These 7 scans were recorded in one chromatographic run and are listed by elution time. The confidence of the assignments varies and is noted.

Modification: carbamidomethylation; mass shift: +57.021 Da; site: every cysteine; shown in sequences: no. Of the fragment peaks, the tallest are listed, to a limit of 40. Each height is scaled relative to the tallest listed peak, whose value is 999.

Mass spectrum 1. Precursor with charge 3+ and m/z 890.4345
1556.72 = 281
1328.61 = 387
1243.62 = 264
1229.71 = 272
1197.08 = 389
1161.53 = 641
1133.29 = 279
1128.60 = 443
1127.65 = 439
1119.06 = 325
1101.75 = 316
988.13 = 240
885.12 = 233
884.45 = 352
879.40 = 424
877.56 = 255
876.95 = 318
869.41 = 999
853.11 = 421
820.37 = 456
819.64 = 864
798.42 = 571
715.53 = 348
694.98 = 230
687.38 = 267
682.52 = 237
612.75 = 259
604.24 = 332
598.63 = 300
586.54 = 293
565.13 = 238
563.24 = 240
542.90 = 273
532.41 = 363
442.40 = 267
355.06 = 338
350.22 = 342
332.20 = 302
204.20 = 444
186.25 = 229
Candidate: LVHGQCFATVGAVSNPDHM(ox)N(deam)ISLGK - 30%; alternatively LVHGQCFATVGAVSN(deam)PDHM(ox)NISLGK - 10%
Measured neutral mass: 2668.282 Da
Peaks accounted for under the best match:
186.25  y2-H2O
204.20  y2
332.20  b3-H2O
350.22  b3
565.13  y10++
820.37  b16++
853.11  y24+++
877.56  b17++
879.40  y17++
884.45  precursor-H2O+++
988.13  y19++
1128.60  y10
1133.29  b21++
1556.72  y15

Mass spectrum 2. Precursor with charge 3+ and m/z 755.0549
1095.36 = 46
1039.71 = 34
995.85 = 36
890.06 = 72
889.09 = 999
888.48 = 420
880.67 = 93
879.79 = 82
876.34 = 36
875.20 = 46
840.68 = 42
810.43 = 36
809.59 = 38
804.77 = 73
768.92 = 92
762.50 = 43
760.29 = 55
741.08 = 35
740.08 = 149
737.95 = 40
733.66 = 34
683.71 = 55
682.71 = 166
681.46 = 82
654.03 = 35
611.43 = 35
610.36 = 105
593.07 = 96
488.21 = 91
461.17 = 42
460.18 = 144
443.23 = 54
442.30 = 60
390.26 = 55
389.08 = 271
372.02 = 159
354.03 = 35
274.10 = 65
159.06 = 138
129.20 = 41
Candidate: WSDVPAEN(deam)GNAQALKAPAPAVR - 85%; alternatively WSDVPAENGN(deam)AQALKAPAPAVR - 10%
PTMs: deamidation on N8; Molecular formula: C99H155N29O32; Theoretical neutral mass: 2262.1393 Da; Share of listed intensity explained: 47%; Taxon: Methylorubrum extorquens; Measured neutral mass: 2262.143 Da
Peaks accounted for under the best match:
159.06  immonium W
389.08  b3
390.26  b3 isotope
442.30  y4
460.18  a4
488.21  b4
593.07  y18+++
610.36  y6
611.43  y6 isotope
654.03  y13++
681.46  y7
682.71  y14++
740.08  y15++
809.59  y8
879.79  y18-H2O++ or y18-NH3++
888.48  y18++

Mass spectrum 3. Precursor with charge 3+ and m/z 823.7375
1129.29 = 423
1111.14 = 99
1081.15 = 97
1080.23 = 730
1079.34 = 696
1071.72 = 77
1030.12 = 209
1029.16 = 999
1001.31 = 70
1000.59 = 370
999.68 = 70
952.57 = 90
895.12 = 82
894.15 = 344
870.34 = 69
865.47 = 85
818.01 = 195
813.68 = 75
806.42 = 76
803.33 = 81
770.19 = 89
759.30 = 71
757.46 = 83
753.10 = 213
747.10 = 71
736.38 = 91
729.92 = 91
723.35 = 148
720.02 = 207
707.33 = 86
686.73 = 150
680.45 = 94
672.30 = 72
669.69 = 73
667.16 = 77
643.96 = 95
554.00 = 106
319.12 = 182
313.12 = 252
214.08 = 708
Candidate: (carb)-AVVTGPDGSERPVHMGSYGIGPSR - 35%
Measured neutral mass: 2468.191 Da
Peaks accounted for:
214.08  b2
313.12  b3
667.16  y19+++
720.02  y21+++
723.35  b14++
753.10  y22+++
757.46  y14++
865.47  y16++
894.15  y17++
1079.34  y21++

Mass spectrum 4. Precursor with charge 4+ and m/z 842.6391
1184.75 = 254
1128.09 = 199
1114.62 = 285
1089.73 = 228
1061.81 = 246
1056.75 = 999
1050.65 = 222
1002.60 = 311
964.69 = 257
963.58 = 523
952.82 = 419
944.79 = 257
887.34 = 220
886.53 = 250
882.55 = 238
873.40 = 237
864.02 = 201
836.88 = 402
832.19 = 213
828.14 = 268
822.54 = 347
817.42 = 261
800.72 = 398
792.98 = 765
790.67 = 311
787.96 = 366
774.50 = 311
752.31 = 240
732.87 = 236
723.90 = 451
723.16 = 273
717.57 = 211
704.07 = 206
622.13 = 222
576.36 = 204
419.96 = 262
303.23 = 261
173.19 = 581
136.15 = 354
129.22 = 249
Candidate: TVYGDHERFEQTYFSTYKDLYFTGDGAR at M+1 - 85%
PTMs: none; Molecular formula: C153H212N38O49; Theoretical neutral mass: 3365.5265 Da; Share of listed intensity explained: 28%; Taxon: Methylorubrum extorquens; Measured neutral mass: 3366.527 Da (M+1 peak)
Peaks accounted for:
136.15  immonium Y
173.19  a2
303.23  y3
576.36  y6
622.13  y11++
723.16  y7
828.14  b20+++
886.53  y8
944.79  y23+++
952.82  y16++
1114.62  y10
1184.75  b19++

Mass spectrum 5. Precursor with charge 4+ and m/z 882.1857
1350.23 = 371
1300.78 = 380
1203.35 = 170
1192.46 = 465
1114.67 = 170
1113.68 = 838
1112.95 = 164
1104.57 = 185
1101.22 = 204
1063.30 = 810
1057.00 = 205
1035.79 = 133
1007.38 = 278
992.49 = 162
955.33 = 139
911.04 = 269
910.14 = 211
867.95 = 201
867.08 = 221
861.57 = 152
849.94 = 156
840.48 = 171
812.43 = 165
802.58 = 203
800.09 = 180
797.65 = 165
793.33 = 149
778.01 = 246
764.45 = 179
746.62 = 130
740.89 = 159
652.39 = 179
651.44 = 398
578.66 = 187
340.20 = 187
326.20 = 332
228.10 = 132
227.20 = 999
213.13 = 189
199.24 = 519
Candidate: LLLPDLYVSESAPN(deam)GHPFAHAGGSGSWIGANYAR - 60%
Measured neutral mass: 3524.714 Da
Peaks accounted for:
199.24  a2
227.20  b2
326.20  y6++
340.20  b3
651.44  y6
652.39  y6 isotope
764.45  y7
861.57  y17++
910.14  y18++
992.49  y29+++
1007.38  y20++
1063.30  y31+++
1112.95  y22++
1192.46  y24++

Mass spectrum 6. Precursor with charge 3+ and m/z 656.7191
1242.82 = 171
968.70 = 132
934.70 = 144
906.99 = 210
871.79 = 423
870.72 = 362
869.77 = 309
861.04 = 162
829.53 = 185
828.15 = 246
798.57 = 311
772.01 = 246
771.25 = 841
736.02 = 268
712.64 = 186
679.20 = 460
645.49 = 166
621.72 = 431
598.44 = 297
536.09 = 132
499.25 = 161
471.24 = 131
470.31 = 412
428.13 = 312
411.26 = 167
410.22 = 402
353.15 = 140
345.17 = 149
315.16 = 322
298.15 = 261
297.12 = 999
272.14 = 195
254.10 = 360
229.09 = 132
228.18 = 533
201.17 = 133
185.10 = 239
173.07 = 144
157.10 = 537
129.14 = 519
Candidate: (carb)-LASIALDGTDVASIKPLLK - 90%
PTMs: carbamylation on the N-terminus; Molecular formula: C88H154N22O28; Theoretical neutral mass: 1967.1303 Da; Share of listed intensity explained: 64%; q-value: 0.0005; Taxon: Methylorubrum extorquens; Measured neutral mass: 1967.135 Da
Peaks accounted for:
129.14  a1 or y1-H2O
157.10  b1
228.18  b2
297.12  b3-H2O
315.16  b3
410.22  b4-H2O
428.13  b4
470.31  y4
471.24  y4 isotope
499.25  b5
598.44  y5
621.72  y12++
679.20  y13++
771.25  y15++
798.57  y7
869.77  y8
870.72  y17++
906.99  y18++
968.70  y9

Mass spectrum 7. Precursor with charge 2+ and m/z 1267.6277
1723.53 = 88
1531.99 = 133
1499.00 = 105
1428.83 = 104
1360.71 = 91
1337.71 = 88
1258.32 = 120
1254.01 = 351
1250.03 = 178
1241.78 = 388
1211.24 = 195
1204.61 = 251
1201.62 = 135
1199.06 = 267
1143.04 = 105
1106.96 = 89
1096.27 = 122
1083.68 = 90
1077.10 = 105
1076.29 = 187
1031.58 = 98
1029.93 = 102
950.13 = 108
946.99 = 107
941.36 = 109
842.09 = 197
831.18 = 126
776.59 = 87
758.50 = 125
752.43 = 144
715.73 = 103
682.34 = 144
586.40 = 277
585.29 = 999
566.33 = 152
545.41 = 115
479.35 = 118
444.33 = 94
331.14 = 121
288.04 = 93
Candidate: AGMDMGIVNAGQLAVYDEIPAELR at M+1 - 55%
Measured neutral mass: 2533.241 Da (M+1 peak)
Peaks accounted for:
288.04  y2
585.29  y5
586.40  y5 isotope
1204.61  y10
1258.32  precursor-H2O++
1428.83  b15

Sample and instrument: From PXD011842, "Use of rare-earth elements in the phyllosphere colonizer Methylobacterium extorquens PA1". In terms of species, the sample is from Methylorubrum extorquens PA1. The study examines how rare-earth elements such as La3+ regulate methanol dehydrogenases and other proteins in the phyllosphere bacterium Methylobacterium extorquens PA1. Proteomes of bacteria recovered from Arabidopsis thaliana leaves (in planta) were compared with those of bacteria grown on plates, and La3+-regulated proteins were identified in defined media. Recorded for this sample: strain: PA1; material: bacterial cells. The enzyme used for digestion was trypsin. Mass spectrometer Orbitrap Fusion, fragmentation HCD. Fragments were measured at unit resolution, so match them within 0.5 m/z.